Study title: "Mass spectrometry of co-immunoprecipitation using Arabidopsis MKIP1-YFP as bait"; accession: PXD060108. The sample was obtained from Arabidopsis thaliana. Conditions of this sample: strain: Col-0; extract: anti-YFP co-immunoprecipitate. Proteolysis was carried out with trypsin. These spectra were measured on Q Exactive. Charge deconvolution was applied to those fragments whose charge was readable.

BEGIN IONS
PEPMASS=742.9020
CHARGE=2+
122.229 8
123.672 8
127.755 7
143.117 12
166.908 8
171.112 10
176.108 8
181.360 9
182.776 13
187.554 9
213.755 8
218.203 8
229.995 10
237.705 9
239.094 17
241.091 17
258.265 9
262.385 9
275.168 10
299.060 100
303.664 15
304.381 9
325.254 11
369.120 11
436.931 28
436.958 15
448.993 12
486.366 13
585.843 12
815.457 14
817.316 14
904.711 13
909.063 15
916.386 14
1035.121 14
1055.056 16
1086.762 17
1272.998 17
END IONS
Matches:
1. AVELEQAGLEAVQK	60%
2. something unlisted	40%
Matched peaks:
* 143.117 = a2
* 171.112 = b2
* 275.168 = y2
* 815.457 = y8